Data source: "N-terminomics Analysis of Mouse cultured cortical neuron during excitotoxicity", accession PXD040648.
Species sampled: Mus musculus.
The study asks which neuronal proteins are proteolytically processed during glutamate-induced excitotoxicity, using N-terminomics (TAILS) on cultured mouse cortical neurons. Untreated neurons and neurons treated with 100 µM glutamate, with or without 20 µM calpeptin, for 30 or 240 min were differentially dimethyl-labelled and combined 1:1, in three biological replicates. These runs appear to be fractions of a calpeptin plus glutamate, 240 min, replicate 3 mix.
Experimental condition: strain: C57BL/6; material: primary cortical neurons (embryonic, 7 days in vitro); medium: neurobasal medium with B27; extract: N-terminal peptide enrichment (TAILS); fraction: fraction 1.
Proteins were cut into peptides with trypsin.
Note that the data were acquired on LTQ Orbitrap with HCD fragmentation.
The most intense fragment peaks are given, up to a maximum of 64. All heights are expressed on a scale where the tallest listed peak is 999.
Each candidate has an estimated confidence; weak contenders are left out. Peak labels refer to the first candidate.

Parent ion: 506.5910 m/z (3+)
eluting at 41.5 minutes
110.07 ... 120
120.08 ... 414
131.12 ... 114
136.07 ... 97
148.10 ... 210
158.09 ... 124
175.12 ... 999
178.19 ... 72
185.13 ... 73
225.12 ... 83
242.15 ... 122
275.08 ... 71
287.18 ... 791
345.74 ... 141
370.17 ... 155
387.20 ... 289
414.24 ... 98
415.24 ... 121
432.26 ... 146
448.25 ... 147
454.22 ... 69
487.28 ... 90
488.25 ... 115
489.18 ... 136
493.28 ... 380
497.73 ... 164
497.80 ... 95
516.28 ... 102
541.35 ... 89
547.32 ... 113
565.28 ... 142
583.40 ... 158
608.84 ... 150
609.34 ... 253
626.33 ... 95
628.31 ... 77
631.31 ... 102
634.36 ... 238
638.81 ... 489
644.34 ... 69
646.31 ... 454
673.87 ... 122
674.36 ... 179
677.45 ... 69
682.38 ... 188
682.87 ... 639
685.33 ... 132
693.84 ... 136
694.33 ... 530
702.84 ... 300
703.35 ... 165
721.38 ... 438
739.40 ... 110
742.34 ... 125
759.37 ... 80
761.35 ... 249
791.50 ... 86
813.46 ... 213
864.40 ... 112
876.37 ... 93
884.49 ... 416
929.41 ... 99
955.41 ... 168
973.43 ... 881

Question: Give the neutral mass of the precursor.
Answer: 1516.751 Da [(m/z − 1.00728) × 3].

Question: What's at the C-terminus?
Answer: Arginine (R)

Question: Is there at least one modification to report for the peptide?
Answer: Yes, the peptide carries dimethylation on K4.

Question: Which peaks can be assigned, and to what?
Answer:
ion	m/z
y1	175.12
y9	973.43
y12-NH3^2	694.33
y11^2	638.81
y6	646.31
F immonium	120.08
y12^2	702.84
y3	387.20
y7	761.35
y9-H2O	955.41
y3-NH3	370.17
QFK[Dimethyl] internal	432.26
y10^2	565.28
y12-H2O^2	693.84
y1-NH3	158.09
b2	242.15
y4	488.25
b6-H2O	739.40
y8	876.37
b2-NH3	225.12
y6-H2O	628.31

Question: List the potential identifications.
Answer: IQFK[Dimethyl]PDDGTTPDR, probable, 90%

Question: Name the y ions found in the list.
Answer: y1, y3, y4, y6, y7, y8, y9, y10, y11 and y12.

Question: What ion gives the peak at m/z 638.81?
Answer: The ion y11^2 gives the peak at m/z 638.81; it corresponds to the last 11 residues (FKPDDGTTPDR), charge 2+.

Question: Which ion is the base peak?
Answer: The ion y1 accounts for m/z 175.12: the last residue (R), charge 1+.